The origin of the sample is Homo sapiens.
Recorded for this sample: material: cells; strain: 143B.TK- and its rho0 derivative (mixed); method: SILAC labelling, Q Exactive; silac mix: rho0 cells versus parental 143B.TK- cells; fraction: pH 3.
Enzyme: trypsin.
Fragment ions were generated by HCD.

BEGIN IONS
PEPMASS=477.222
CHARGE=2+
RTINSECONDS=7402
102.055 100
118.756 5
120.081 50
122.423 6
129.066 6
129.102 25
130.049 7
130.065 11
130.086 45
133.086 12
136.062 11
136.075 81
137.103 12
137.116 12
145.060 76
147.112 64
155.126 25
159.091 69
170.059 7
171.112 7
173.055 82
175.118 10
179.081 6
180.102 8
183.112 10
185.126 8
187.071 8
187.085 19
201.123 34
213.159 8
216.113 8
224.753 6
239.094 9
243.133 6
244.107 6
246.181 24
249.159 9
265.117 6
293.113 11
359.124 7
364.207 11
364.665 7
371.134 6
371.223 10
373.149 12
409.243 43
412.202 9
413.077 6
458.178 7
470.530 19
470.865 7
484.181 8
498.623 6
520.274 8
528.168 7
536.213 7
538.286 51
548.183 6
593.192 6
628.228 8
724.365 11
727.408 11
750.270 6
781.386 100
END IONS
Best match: [Carbamyl]-EGWEYVK
Estimated confidence: 99%
Other candidates: n/a
Elemental formula: C44H60N10O14
Calculated mass: 952.4290 Da
Cleavages seen: 6 of 6
Residues the ladder does not order: none
Peak labels:
  147.112 y1 +K
  246.181 y2 +V
  409.243 y3 +Y
  538.286 y4 +E
  724.365 y5 +W
  781.386 y6 +G
  173.055 b1 +[Carbamyl]-E
  129.102 y1-H2O
  130.086 y1-NH3
  520.274 y4-H2O
  145.060 a1
  216.113 int(GW-CO)
  244.107 int(GW)
  265.117 int(EY-CO)
  293.113 int(EY)
  373.149 int(GWE)
  536.213 int(GWEY)
  102.055 E immonium
  136.075 Y immonium
  159.091 W immonium